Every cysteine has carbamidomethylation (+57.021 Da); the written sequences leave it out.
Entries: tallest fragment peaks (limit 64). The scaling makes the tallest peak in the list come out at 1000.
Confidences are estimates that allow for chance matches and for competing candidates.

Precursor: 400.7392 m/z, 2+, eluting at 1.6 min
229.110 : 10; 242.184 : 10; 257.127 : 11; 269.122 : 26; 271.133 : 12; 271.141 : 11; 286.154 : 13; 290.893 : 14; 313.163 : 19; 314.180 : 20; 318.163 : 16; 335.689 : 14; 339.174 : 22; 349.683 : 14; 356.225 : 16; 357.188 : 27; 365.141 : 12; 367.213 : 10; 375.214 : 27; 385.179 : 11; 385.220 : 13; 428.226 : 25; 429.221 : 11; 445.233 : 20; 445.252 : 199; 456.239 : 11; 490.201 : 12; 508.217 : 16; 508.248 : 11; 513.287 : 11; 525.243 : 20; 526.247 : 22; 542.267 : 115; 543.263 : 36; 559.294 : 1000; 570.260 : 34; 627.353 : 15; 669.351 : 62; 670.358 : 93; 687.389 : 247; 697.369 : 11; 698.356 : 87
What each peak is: 242.184 = b2, 271.141 = int. AAQ, 286.154 = y2-NH3, 314.180 = int. KNA, 335.689 = y6-NH3++, 356.225 = b3, 357.188 = y3-NH3, 385.179 = int. NAAQ, 385.220 = int. KNAA, 428.226 = y4-NH3, 445.252 = y4, 542.267 = y5-NH3, 559.294 = y5, 670.358 = y6-NH3, 687.389 = y6
Peptide: IKNAAQR, probable
Modifications: none
Monoisotopic mass: 799.4664 Da
Precursor mass error: -3.2 ppm
Matched intensity: 76%
Bond coverage: 3 of 6
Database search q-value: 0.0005
From protein: Small ribosomal subunit protein uS8 (rpsH, B8H4E8)
Position in protein: 14-20
Measured neutral mass: 799.464 Da
Order taken from the database: A4-R7

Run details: Species: Caulobacter vibrioides NA1000. Periplasmic/OM extraction with Zwittergent, FASP digestion with trypsin or trypsin/Glu-C, nanoElute C18 column, timsTOF Pro PASEF, Mascot search. Sample conditions: strain: NA1000; medium: PYE. For digestion, trypsin was used. Mass spectrometer used: timsTOF Pro.